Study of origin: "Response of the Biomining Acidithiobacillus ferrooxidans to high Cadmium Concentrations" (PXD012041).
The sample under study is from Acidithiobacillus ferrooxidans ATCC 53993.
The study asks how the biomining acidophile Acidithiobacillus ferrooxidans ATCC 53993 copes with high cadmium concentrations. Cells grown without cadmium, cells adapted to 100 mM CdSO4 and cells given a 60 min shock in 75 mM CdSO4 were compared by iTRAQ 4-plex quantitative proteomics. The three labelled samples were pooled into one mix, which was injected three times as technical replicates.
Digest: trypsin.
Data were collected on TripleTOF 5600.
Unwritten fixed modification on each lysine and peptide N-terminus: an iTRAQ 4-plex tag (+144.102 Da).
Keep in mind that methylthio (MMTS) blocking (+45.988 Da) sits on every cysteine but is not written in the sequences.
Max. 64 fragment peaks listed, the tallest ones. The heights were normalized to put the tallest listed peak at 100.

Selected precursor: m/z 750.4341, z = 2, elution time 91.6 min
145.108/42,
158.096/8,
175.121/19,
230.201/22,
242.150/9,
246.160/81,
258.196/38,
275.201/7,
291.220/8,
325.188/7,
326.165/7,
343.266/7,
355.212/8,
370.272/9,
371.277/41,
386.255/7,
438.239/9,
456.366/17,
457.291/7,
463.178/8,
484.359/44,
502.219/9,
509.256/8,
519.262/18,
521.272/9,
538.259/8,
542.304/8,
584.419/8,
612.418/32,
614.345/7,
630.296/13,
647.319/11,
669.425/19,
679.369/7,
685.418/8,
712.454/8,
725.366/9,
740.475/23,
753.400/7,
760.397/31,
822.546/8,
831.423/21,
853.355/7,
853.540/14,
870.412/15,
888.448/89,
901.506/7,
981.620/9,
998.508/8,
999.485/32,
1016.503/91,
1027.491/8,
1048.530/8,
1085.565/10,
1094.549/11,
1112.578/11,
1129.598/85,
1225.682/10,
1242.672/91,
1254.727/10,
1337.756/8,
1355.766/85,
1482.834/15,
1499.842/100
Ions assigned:
mz,ion
175.121,y1 +R
246.160,y2 +A
519.262,y5 +GTD
647.319,y6 +Q
760.397,y7 +L
831.423,y8 +A
888.448,y9 +G
1016.503,y10 +Q
1129.598,y11 +L
1242.672,y12 +L
258.196,b1 +I
371.277,b2 +L
484.359,b3 +L
612.418,b4 +Q
740.475,b6 +GA
981.620,b8 +LQ
1254.727,b11 +GTD
502.219,y5-NH3
630.296,y6-NH3
998.508,y10-H2O
999.485,y10-NH3
1112.578,y11-NH3
230.201,a1
456.366,a3
242.150,int. LQ
145.108,intact tag
First choice: ILLQGALQGTDAR, 99%
Molecular formula: C62[13C]3H114N19[15N]O20
Calculated monoisotopic mass: 1498.8589 Da
Error: -3.5 ppm
Bond coverage: 10 of 12
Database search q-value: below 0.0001
Taxon: Acidithiobacillus ferrooxidans
Measured neutral mass: 1498.854 Da